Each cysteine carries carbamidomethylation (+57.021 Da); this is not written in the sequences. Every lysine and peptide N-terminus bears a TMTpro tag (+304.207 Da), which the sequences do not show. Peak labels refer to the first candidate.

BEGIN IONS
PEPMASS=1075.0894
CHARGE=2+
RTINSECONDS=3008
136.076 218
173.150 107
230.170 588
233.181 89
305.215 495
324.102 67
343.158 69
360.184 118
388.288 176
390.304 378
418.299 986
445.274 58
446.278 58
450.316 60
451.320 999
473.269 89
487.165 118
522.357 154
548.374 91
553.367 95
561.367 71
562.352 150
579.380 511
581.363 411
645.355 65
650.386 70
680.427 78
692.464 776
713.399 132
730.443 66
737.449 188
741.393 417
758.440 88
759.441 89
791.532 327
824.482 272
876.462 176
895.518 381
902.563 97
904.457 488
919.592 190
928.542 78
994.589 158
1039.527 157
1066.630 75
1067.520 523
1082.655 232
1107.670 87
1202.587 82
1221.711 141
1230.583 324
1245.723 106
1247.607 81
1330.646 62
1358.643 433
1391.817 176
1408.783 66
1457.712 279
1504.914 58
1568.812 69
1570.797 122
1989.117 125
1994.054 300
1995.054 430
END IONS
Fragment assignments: {"136.076": "immonium Y", "305.215": "tag ion", "324.102": "int(YC)", "390.304": "a(1)", "418.299": "b(1)", "451.320": "y(1)", "487.165": "int(YCY)", "553.367": "a(2)", "561.367": "y(2)-H2O", "562.352": "y(2)-NH3", "579.380": "y(2)", "581.363": "b(2)", "692.464": "y(3)", "713.399": "a(3)", "741.393": "b(3)", "791.532": "y(4)", "876.462": "a(4)", "902.563": "y(5)-NH3", "904.457": "b(4)", "919.592": "y(5)", "1039.527": "a(5)", "1067.520": "b(5)", "1082.655": "y(6)", "1202.587": "a(6)", "1230.583": "b(6)", "1245.723": "y(7)", "1330.646": "a(7)", "1358.643": "b(7)", "1408.783": "y(8)", "1457.712": "b(8)", "1568.812": "y(9)", "1570.797": "b(9)"}
Ranking:
  LYCYYYQVLQK, 0.99
Molecular formula: C90[13C]14H155N17[15N]4O25S; Explained intensity: 67%; Protein's organism: Homo sapiens; Precursor neutral mass: 2148.164 Da; Order not fixed by the main ion series: none

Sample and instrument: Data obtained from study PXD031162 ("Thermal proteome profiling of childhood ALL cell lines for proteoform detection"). Species of origin: Homo sapiens. Conditions of this sample: material: cells; health: childhood B cell precursor acute lymphoblastic leukemia; extract: soluble protein after heat treatment; fraction: 56. Proteolytic enzyme: trypsin. Acquisition: HCD on Q Exactive HF.